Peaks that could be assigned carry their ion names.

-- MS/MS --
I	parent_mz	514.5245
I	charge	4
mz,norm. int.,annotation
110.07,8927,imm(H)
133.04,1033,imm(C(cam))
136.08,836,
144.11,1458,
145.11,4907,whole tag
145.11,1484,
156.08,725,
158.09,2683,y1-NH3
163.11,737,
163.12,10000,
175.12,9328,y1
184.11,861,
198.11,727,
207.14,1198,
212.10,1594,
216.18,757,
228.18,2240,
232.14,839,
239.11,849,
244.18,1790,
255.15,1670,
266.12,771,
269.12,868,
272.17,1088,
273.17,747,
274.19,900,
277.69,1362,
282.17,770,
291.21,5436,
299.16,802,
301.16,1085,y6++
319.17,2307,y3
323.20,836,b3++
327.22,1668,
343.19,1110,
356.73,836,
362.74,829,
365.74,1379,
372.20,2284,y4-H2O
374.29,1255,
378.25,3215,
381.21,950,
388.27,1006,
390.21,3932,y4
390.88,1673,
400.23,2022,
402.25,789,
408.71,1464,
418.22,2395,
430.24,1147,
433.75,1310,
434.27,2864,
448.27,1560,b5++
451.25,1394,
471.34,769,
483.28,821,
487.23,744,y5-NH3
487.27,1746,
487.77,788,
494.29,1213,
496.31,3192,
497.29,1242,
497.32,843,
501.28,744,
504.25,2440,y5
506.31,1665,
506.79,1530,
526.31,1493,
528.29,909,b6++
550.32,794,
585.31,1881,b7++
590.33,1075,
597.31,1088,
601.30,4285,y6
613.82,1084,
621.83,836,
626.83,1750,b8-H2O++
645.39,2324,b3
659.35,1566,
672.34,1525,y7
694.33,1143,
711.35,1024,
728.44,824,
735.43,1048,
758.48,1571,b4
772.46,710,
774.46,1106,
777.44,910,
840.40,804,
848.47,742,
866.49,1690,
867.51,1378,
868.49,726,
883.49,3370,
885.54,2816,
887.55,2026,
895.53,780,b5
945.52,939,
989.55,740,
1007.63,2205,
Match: (itraq4)-K(itraq4)NNIHC(cam)NTIAPNAGSR (99%)
Modifications: an iTRAQ 4-plex tag on the N-terminus, an iTRAQ 4-plex tag on K1 and carbamidomethylation on C6
Elemental formula: C79[13C]6H143N29[15N]2O26S
Mass error: +0.3 ppm
Matched intensity: 33%
Bonds covered: 11 of 15
Organism: Mus musculus
Residues the ladder does not order: K1-N3, T8-I9, G14-S15

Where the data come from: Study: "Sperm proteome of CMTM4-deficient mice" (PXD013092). Biological source: Mus musculus. Sample conditions: material: sperm; itraq mix: Cmtm4 knockout and wild type. The proteins underwent trypsin digestion. Instrument for these spectra: Q Exactive.